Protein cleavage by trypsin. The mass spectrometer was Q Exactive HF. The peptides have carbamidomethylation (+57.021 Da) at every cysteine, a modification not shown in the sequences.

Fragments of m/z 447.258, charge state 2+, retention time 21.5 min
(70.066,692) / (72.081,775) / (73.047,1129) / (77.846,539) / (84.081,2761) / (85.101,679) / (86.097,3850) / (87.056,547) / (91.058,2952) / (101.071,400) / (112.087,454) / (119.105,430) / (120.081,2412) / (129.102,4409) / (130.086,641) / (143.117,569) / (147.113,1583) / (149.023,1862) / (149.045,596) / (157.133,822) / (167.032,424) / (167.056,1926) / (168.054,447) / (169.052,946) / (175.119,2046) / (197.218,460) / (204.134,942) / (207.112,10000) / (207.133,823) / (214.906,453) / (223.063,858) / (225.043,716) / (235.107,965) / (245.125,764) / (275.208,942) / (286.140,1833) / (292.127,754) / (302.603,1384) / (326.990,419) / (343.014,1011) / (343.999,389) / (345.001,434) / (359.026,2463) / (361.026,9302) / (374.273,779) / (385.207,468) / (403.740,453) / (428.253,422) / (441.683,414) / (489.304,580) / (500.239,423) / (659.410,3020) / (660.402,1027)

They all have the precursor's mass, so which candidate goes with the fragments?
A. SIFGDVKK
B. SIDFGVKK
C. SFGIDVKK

Candidate C. Matched b and y ions stand at 5 for A, 4 for B and 8 for C.

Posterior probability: 0.99
Fragment annotation: y1 +K 147.113 | y2 +K 275.208 | y3 +V 374.273 | y4 +D 489.304 | y6 +GI 659.410 | y7(2+) +F 403.740 | b2 +SF 235.107 | b3 +G 292.127 | y1-H2O 129.102 | y1-NH3 130.086 | a2 207.112 | int. GID 286.140 | int. GIDV 385.207 | immonium V 72.081 | immonium K-NH3 84.081 | immonium L/I 86.097 | immonium F 120.081